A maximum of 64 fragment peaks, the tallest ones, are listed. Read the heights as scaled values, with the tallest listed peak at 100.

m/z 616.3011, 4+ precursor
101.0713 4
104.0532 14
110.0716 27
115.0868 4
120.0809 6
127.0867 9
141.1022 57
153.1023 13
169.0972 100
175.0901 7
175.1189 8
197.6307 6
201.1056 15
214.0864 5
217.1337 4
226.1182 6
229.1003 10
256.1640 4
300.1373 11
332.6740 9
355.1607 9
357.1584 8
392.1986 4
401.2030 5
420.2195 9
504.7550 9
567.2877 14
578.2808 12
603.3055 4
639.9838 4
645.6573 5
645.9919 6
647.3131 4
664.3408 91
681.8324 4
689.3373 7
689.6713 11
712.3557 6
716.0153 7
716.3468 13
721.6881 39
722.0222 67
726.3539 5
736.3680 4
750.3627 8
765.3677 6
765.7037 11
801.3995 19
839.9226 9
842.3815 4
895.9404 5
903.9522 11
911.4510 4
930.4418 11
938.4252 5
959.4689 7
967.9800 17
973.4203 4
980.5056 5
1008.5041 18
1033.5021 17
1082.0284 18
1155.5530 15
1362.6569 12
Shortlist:
1. PAMPMQQARPAQPQEHPFASSR 99%
Calculated mass: 2461.1743 Da; Bonds covered: 14 of 21; From protein: Protein transport protein Sec23B (SEC23B, Q15437); Protein positions: 209-230; Observed mass: 2461.175 Da; Stretches of unproven order: P1-A2, A8-R9, P10-Q12, P13-Q14, A19-S21
Explained peaks:
* 101.0713 = imm. Q
* 104.0532 = imm. M
* 110.0716 = imm. H
* 120.0809 = imm. F
* 141.1022 = a2
* 169.0972 = b2
* 175.1189 = y1
* 201.1056 = int MP-CO
* 226.1182 = int QP
* 229.1003 = int MP
* 300.1373 = b3
* 332.6740 = y6++
* 355.1607 = int PQE
* 357.1584 = int PMQ
* 392.1986 = y7-H2O++
* 401.2030 = y7++
* 420.2195 = y4
* 567.2877 = y5
* 578.2808 = y10++
* 645.6573 = y17+++
* 645.9919 = y17+++ 13C
* 647.3131 = y6-NH3
* 664.3408 = y6
* 689.3373 = y18+++
* 689.6713 = y18+++ 13C
* 712.3557 = int PMQQAR
* 721.6881 = y19+++
* 722.0222 = y19+++ 13C
* 726.3539 = y13++
* 765.3677 = y20+++
* 765.7037 = y20+++ 13C
* 801.3995 = y7
* 839.9226 = y15++
* 903.9522 = y16++
* 930.4418 = y8
* 959.4689 = y17-NH3++
* 967.9800 = y17++
* 1033.5021 = y18++
* 1082.0284 = y19++
* 1155.5530 = y10

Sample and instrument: The sample originates from Homo sapiens. The sample: strain: HEK293; material: cells; extract: total proteome; method: SILAC labelling; fraction: 10. Cleaved with trypsin. Spectra were acquired by HCD fragmentation.